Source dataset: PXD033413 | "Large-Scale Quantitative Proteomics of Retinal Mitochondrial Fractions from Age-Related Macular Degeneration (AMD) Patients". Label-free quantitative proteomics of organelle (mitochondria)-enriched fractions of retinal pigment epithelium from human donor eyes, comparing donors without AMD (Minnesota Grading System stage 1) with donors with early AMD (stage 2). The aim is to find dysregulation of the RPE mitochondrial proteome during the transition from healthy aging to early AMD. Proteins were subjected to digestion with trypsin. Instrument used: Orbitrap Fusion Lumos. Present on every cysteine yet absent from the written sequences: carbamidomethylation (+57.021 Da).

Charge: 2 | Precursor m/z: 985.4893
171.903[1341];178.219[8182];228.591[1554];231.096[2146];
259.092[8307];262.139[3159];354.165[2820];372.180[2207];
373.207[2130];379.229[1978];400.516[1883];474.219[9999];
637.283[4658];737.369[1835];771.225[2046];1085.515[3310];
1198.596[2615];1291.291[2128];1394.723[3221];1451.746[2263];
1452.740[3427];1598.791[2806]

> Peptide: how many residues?
17 residues in total.

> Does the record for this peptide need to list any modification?
No modification to report.

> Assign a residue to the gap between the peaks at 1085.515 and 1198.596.
The step is 113.081; leucine or isoleucine (L/I) has residue mass 113.084 and matches it.

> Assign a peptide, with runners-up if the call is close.
EEIFGPVLSVYVYPDDK
ID confidence: 99%
Alternatives: none found

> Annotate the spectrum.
{"y4": 474.219, "b2": 259.092, "y5": 637.283, "y13+i": 1452.740, "y9": 1085.515, "y12": 1394.723, "y2": 262.139, "b3-H2O": 354.165, "y14": 1598.791, "y10": 1198.596, "y13": 1451.746, "b3": 372.180, "a2": 231.096}

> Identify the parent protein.
Delta-1-pyrroline-5-carboxylate dehydrogenase, mitochondrial (ALDH4A1, P30038), residues 446 to 462.

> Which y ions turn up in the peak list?
y2, y4, y5, y9, y10, y12, y13 and y14.

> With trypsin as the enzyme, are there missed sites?
Zero.

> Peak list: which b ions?
b2 and b3.